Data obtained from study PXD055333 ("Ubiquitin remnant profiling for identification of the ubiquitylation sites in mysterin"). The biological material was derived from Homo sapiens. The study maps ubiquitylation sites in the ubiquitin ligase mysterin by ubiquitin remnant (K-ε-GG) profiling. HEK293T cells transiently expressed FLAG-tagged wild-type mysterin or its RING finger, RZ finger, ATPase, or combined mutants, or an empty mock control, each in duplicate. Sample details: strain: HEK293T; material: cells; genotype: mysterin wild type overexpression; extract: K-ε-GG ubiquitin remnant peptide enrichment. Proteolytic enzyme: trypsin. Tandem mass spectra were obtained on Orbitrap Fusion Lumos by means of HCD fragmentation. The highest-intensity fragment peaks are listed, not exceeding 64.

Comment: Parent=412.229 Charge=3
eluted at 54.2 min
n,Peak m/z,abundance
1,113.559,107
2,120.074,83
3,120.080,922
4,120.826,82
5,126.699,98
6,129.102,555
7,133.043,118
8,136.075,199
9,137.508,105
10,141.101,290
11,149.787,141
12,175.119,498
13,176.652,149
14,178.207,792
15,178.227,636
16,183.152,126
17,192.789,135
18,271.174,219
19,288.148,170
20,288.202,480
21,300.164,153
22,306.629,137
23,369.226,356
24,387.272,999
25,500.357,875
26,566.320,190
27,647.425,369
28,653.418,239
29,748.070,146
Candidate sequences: {"GK[GG]QC[Carbamidomethyl]FLVLR": 0.99}
Modified residues: a diglycine remnant of ubiquitin on K2 and carbamidomethylation on C4
Formula: C54H91N17O14S
Bond coverage: 6 of 8
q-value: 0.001
Protein: Aspartate--tRNA ligase, cytoplasmic (DARS1, P14868)
Measured neutral mass: 1233.665 Da
Peaks accounted for: 120.08: Imm-F, 133.04: Imm-C(cam), 175.12: y1, 271.17: y2-NH3, 288.20: y2, 300.16: b2, 387.27: y3, 500.36: y4, 647.43: y5